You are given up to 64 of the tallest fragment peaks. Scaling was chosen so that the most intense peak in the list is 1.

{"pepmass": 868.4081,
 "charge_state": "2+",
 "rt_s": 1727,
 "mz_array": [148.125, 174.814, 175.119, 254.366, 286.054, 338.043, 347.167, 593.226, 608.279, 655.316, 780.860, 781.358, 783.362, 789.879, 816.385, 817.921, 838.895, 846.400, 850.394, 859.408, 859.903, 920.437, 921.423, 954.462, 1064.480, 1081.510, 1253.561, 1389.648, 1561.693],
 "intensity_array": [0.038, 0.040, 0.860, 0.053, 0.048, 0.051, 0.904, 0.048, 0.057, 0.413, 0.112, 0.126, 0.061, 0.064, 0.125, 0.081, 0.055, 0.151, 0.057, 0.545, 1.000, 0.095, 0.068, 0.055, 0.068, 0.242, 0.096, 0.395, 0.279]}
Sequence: GTPARGDQHPGSIDGDR
Estimated confidence: 90%
Other candidates: none
Mods: none | Elemental formula: C69H110N26O27 | Monoisotopic mass: 1734.8034 Da | Precursor mass error: -1.0 ppm | Bonds covered: 6 of 16 | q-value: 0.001 | Protein's organism: Homo sapiens | Neutral mass: 1734.802 Da | Residues whose order the peaks leave open: G1-R5, G6-D7, P10-D14, G15-D16
Identified fragments:
mz,ion
175.119,y1
347.167,y3
816.385,y8
1081.510,y10
1253.561,y12
655.316,b7
783.362,b8
920.437,b9
1389.648,b14
1561.693,b16
781.358,b16++
1064.480,y10-NH3
780.860,y15-NH3++
859.408,prec-H2O++
859.903,prec-NH3++

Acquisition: The study's record names Homo sapiens and Mus musculus. enzyme=trypsin. MS instrument: Q Exactive.